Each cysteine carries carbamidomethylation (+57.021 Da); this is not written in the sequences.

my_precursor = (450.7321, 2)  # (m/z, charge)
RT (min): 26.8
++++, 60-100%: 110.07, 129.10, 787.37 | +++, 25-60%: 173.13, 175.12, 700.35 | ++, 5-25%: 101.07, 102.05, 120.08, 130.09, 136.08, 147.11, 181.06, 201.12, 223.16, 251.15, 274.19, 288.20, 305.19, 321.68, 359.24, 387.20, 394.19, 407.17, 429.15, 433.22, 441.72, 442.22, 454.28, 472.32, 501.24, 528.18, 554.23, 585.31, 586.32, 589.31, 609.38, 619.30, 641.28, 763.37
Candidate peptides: {"ISDMGHLK": 0.99}
Theoretical neutral mass: 899.4535 Da; Explained intensity: 61%; Source protein: Proliferating cell nuclear antigen (PCNA, P57761); Protein positions: 241-248; Observed mass: 899.450 Da; Order not fixed by the main ion series: G5-H6
Fragment assignments: 110.07 = imm(H) | 129.10 = y1-H2O+ | 130.09 = y1-NH3+ | 147.11 = y1+ | 173.13 = a2+ | 201.12 = b2+ | 223.16 = internal HL-CO | 251.15 = internal HL | 394.19 = y7++ | 442.22 = precursor-NH3++ | 454.28 = y4+ | 585.31 = y5+ | 641.28 = b6+ | 700.35 = y6+ | 787.37 = y7+

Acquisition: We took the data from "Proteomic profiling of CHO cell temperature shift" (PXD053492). The sample was taken from Cricetulus griseus. Recorded for this sample: strain: CHO-K1 (monoclonal antibody producing); material: cells; medium: SFM-II; treatment: temperature shift to 31 °C. Proteolysis was carried out with trypsin. Run on Orbitrap Eclipse, fragmented with HCD.